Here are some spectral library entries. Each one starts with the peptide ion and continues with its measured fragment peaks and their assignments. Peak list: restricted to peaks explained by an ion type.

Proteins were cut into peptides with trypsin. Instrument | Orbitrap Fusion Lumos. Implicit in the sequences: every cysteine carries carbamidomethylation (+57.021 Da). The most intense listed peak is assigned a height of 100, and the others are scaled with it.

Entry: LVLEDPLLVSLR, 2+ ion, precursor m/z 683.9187
    102.055	33 imm E
    175.118	68 y1
    185.164	47 a2
    213.159	39 b2
    288.203	100 y2
    797.526	79 y7
    912.555	49 y8
    1041.580	24 y9
    1154.676	77 y10
Chance of being right: 99%

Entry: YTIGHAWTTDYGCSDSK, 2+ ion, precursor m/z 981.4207
    110.071	52 imm H
    129.102	28 y1-H2O
    130.086	11 y1-NH3
    133.043	11 imm C(cam)
    136.076	35 imm Y
    147.113	21 y1
    167.092	25 int GH-CO
    181.108	10 int HA-CO
    195.087	43 int GH
    209.103	26 int HA
    216.134	13 y2-H2O
    234.144	82 y2
    237.123	25 a2
    247.107	16 b2-H2O
    265.118	31 b2
    266.124	41 int GHA
    308.171	24 int IGH
    349.171	25 y3
    360.191	9 b3-H2O
    379.208	13 int IGHA
    409.218	10 int TIGH
    418.195	11 y4-H2O
    436.203	42 y4
    452.201	11 int GHAW
    544.288	61 a5
    554.270	14 b5-H2O
    572.282	50 b5
    596.234	28 y5
    615.325	33 a6
    625.307	20 b6-H2O
    643.319	56 b6
    653.254	76 y6
    798.314	9 y7-H2O
    801.401	18 a7
    816.317	100 y7
    829.396	26 b7
    931.340	29 y8
    972.421	9 precursor-H2O 2+
    1032.390	53 y9
    1115.420	9 y10-H2O
    1128.502	10 b10-H2O
    1133.440	80 y10
    1146.519	34 b10
    1319.517	83 y11
    1366.604	11 b12
    1372.539	9 y12-H2O
    1390.558	76 y12
    1527.610	28 y13
    1584.633	29 y14
    1697.711	9 y15
Chance of being right: 99%

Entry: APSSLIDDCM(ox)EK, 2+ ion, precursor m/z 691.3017
    129.102	60 y1-H2O
    141.102	74 a2
    147.112	20 y1
    169.097	51 b2
    256.129	22 b3
    325.150	22 b4-H2O
    343.161	21 b4
    385.209	18 int PSSL
    423.188	16 y3
    428.249	17 a5
    438.236	14 b5-H2O
    456.245	19 b5
    519.224	25 y4-CH4SO
    583.220	32 y4
    698.251	26 y5
    813.275	90 y6
    862.359	68 y7-CH4SO
    926.361	100 y7
    975.442	36 y8-CH4SO
    1039.441	30 y8
    1062.478	41 y9-CH4SO
    1126.474	42 y9
    1149.508	71 y10-CH4SO
    1213.496	45 y10
    1310.561	36 y11
Chance of being right: 99%